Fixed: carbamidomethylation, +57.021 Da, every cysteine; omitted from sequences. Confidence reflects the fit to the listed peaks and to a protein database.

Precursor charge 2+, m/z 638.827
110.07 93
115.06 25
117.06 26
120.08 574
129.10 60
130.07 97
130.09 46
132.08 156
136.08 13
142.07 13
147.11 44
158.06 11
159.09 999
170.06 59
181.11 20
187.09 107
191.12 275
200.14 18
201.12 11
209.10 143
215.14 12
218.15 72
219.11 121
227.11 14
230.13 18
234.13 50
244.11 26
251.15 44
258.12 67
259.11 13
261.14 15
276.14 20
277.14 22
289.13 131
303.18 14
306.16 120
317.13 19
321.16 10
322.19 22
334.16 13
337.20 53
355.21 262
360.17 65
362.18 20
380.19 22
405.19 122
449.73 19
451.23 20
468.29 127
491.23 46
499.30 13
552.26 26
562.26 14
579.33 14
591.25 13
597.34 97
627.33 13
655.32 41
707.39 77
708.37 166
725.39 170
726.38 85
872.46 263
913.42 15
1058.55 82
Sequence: FAWFQEIHAK (confident, 99%)
Molecular formula: C63H85N15O14
Theoretical neutral mass: 1275.6400 Da
Intensity explained: 79%
Cleavages seen: 8 of 9
Protein match: Tigger transposable element-derived protein 6 (TIGD6, Q17RP2)
Ion assignments:
| m/z | ion |
|---|---|
| 110.07 | immonium H |
| 120.08 | immonium F |
| 129.10 | y1-H2O |
| 130.09 | y1-NH3 |
| 147.11 | y1 |
| 159.09 | immonium W |
| 181.11 | internal-HA-CO |
| 191.12 | a2 |
| 200.14 | y2-H2O |
| 201.12 | y2-NH3 |
| 209.10 | internal-HA |
| 218.15 | y2 |
| 219.11 | b2 |
| 230.13 | internal-AW-CO |
| 251.15 | internal-IH |
| 258.12 | internal-AW |
| 276.14 | internal-FQ |
| 306.16 | internal-WF-CO |
| 322.19 | internal-IHA |
| 334.16 | internal-WF |
| 337.20 | y3-H2O |
| 355.21 | y3 |
| 362.18 | internal-EIH-H2O |
| 380.19 | internal-EIH |
| 405.19 | b3 |
| 451.23 | internal-EIHA |
| 468.29 | y4 |
| 552.26 | b4 |
| 579.33 | y5-H2O |
| 597.34 | y5 |
| 707.39 | y6-H2O |
| 708.37 | y6-NH3 |
| 725.39 | y6 |
| 872.46 | y7 |
| 1058.55 | y8 |

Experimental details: Material from Homo sapiens was analysed. Frag. method: HCD.